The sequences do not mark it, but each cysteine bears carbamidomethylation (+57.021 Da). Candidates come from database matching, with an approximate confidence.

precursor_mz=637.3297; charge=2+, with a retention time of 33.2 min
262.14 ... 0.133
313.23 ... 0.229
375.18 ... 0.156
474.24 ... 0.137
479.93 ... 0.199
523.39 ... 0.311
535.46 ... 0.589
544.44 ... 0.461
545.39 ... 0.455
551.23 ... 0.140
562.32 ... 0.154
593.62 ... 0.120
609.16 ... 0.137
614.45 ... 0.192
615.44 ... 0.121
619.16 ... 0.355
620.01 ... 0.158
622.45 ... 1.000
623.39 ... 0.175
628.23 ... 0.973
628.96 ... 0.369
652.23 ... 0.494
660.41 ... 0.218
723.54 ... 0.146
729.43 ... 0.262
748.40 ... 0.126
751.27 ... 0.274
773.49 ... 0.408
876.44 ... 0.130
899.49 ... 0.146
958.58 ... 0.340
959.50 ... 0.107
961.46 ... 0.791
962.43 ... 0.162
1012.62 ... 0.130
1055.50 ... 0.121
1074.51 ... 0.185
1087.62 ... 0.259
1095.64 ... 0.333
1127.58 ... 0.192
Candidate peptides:
1. AKIPLVTNEEC [near certain, 99%]
Modifications: only the fixed ones
Calculated monoisotopic mass: 1272.6384 Da
Precursor error: +5.1 ppm
Matched intensity: 46%
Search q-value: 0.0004
Cleavage: one end was not made by the enzyme
Order taken from the database: A1-K2, P4-L5, N8-E10
Annotation:
- 551.23: y4
- 652.23: y5
- 751.27: y6
- 961.46: y8
- 1074.51: y9
- 313.23: b3
- 523.39: b5
- 622.45: b6
- 723.54: b7
- 1095.64: b10
- 628.23: precursor-H2O²⁺
- 623.39: b6 13C
- 962.43: y8 13C

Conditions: Experimental condition: run type: standard; material: synthetic tryptic peptide pool. Setup: Orbitrap Fusion ETD, CID. MS2 resolution: low (0.5 m/z tolerance). These are synthetic peptides, not a digest.